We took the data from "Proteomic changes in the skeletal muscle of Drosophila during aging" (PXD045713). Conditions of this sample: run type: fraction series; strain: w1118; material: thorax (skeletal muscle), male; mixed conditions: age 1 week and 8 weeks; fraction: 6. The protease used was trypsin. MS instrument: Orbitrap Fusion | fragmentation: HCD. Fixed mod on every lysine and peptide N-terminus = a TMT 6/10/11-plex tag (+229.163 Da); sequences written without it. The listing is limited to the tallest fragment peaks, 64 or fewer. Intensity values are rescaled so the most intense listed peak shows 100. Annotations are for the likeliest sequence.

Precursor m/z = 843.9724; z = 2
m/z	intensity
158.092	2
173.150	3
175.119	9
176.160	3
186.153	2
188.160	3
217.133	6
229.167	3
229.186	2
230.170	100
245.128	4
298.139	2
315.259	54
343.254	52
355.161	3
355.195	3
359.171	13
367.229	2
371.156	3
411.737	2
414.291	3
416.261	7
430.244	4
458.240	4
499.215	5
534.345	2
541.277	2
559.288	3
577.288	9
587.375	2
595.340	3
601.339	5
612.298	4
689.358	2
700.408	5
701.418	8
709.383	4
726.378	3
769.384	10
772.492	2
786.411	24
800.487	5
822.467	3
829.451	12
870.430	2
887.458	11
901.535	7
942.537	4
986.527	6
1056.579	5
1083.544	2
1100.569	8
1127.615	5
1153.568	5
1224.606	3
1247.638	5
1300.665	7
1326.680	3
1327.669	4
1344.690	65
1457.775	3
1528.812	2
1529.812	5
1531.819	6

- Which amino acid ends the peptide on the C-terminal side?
  Arginine (R).

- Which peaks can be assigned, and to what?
  175.119 y1, 416.261 y3, 689.358 y6, 786.411 y7, 887.458 y8, 986.527 y9, 1100.569 y10, 1247.638 y11, 1344.690 y12, 343.254 b1, 587.375 b3, 701.418 b4, 800.487 b5, 901.535 b6, 158.092 y1-NH3, 769.384 y7-NH3, 870.430 y8-NH3, 1083.544 y10-NH3, 1326.680 y12-H2O, 1327.669 y12-NH3, 315.259 a1, 772.492 a5, 217.133 int. PF-CO, 245.128 int. PF, 355.195 int. VTPG, 359.171 int. PFN, 371.156 int. PGSE, 458.240 int. PFNV, 499.215 int. PGSEQ, 559.288 int. PFNVT, 612.298 int. PGSEQI, 230.170 whole tag

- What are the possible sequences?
  IPFNVTPGSEQIR [0.99]

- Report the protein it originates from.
  Aconitate hydratase, mitochondrial (mAcon1, Q9VIE8), residues 420 to 432.

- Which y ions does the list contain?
  y1, y3, y6, y7, y8, y9, y10, y11 and y12.

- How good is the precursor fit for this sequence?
  The theoretical value, m/z 843.9725, yields a relative error of -0.1 ppm.

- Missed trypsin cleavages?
  No missed cleavages.